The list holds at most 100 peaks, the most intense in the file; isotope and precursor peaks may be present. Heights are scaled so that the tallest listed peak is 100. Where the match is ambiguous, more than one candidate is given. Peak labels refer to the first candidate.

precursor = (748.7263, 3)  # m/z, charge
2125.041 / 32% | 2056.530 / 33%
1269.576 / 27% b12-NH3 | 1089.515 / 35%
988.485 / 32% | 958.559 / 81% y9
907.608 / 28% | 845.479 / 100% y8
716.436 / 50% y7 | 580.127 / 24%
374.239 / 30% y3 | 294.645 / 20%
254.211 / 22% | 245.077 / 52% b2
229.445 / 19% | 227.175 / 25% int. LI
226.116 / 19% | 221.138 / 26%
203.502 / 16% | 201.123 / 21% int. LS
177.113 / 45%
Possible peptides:
1) DELSDAIDSNLILEASAINIK | highly likely, 90%
Modified residues: none
Error: +1.7 ppm
Cleavages seen: 5 of 20
Measured neutral mass: 2243.157 Da
Residues the ladder does not order: D1-E2, L3-I12, A15-I18, N19-K21

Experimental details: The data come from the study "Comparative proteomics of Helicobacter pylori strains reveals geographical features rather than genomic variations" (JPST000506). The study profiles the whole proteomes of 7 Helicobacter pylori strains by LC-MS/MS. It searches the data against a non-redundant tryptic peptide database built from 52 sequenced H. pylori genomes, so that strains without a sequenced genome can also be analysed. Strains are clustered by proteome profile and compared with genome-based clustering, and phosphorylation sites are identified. The digestion used trypsin.